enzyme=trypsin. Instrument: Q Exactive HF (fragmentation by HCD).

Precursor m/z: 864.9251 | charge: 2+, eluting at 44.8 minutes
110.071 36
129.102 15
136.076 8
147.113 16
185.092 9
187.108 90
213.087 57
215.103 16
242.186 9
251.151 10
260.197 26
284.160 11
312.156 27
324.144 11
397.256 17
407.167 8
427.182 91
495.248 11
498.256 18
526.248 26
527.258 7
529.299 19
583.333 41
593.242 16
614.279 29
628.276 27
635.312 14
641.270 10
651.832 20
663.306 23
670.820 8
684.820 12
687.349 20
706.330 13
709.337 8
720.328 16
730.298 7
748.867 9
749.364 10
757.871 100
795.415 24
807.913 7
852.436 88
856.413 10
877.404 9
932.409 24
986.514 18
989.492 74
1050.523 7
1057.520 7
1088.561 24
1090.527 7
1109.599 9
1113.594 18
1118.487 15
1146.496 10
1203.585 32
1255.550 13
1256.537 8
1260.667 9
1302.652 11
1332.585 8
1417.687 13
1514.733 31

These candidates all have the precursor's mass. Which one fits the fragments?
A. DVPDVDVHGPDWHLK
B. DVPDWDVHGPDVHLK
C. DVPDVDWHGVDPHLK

The answer is DVPDVDVHGPDWHLK, option A. Number of matched b and y ions: 24 for A, 14 for B and 17 for C.

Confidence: very high
Peaks accounted for: imm(H) at 110.07, y1-H2O at 129.10, y1 at 147.11, internal PD-CO at 185.09, a2 at 187.11, internal PD at 213.09, b2 at 215.10, y2-H2O at 242.19, internal HL at 251.15, y2 at 260.20, a3 at 284.16, b3 at 312.16, internal WH at 324.14, y3 at 397.26, internal HGPD at 407.17, b4 at 427.18, y8²⁺ at 495.25, a5 at 498.26, b5 at 526.25, y4 at 583.33, b6 at 641.27, y11²⁺ at 651.83, internal PDVDVH at 663.31, y12²⁺ at 709.34, y13-H2O²⁺ at 748.87, y13-NH3²⁺ at 749.36, y13²⁺ at 757.87, y6 at 795.42, y7 at 852.44, p-NH3²⁺ at 856.41, b8 at 877.40, y8 at 989.49, y9 at 1088.56, b11 at 1146.50, y10 at 1203.59, y11 at 1302.65, b12 at 1332.59, y12 at 1417.69, y13 at 1514.73